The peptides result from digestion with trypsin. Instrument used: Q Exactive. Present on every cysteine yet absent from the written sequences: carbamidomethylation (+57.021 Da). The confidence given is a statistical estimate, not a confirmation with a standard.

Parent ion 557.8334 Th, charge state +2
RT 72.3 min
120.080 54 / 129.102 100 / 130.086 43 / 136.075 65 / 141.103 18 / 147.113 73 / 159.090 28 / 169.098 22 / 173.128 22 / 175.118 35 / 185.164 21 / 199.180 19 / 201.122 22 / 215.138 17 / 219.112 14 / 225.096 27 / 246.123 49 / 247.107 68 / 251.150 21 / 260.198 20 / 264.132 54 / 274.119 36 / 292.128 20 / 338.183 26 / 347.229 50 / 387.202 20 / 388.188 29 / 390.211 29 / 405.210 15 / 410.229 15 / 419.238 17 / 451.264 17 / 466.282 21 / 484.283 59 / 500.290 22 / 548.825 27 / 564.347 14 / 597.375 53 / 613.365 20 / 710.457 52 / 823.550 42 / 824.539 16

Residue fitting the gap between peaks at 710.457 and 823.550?
Observed difference: 113.093. Matching residue: leucine or isoleucine (L/I). Residue mass: 113.084.

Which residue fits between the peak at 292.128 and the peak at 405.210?
Peak-to-peak difference 113.082; matches leucine or isoleucine (L/I), residue mass 113.084.

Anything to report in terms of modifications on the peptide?
No.

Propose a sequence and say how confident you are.
QYLLLHSLK
Estimated probability: 0.99

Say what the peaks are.
129.102 y1-H2O; 130.086 y1-NH3; 136.075 immonium Y; 147.113 y1; 173.128 internal SL-CO; 201.122 internal SL; 225.096 internal HS; 251.150 internal LH; 260.198 y2; 264.132 a2; 274.119 b2-H2O; 292.128 b2; 338.183 internal LHS; 347.229 y3; 387.202 b3-H2O; 388.188 b3-NH3; 405.210 b3; 419.238 b7-H2O(2+); 451.264 internal LLHS; 466.282 y4-H2O; 484.283 y4; 500.290 b4-H2O; 548.825 prec-H2O(2+); 597.375 y5; 613.365 b5-H2O; 710.457 y6; 823.550 y7

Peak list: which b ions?
b2 and b3.

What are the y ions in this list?
y1, y2, y3, y4, y5, y6 and y7.

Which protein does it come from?
Cullin-associated NEDD8-dissociated protein 1 (Cand1, P97536), residues 906 to 914.